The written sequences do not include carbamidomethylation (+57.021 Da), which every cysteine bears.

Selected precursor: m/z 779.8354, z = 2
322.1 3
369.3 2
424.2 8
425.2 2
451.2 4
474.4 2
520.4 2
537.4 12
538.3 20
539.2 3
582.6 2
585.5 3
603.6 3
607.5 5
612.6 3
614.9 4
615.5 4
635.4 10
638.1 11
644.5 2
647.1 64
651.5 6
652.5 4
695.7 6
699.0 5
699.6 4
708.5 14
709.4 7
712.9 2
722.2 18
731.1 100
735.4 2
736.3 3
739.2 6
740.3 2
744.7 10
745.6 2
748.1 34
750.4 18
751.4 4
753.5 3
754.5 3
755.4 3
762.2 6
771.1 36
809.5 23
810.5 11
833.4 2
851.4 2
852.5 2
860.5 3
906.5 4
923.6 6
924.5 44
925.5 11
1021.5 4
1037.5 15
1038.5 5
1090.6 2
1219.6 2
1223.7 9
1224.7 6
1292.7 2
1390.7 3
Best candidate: APS(+79.97)WIDTGLSEM(+15.99)R - firm
Matched intensity: 75%
Bonds covered: 10 of 12
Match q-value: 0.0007
Protein match: Alpha-crystallin B chain (Cryab, P23927)
Position in protein: 57-69
Taxon: Mus musculus
Neutral mass: 1557.656 Da
Annotation:
ion	m/z
y3	451.2
y4	538.3
y5	651.5
y6	708.5
y7	809.5
y8	924.5
y9	1037.5
y10	1223.7
y11	1390.7
y12++	744.7
b5	635.4
b6	750.4
b7	851.4
b9	1021.5
y8-H2O	906.5
y11-H3PO4	1292.7
y11-H3PO4++	647.1
b4-H3PO4	424.2
b5-H3PO4	537.4
b7-H3PO4	753.5
b7-H2O	833.4
b9-H3PO4	923.6
b10-H2O	1090.6
b11-H2O	1219.6
a5	607.5
precursor-H3PO4++	731.1
precursor-H2O++	771.1
b4-H3PO4 isotope	425.2
y4 isotope	539.2
y6 isotope	709.4
b6 isotope	751.4
y8 isotope	925.5
y9 isotope	1038.5
y10 isotope	1224.7

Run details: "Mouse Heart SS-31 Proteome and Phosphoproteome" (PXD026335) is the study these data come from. Taxon: Mus musculus. Conditions of this sample: material: heart; extract: phosphopeptide enrichment (Fe-IMAC); method: LTQ Orbitrap Velos, CID ion trap MS/MS. Proteins were digested with trypsin. These are CID spectra. Low-resolution MS/MS; allow 0.5 m/z on fragment masses.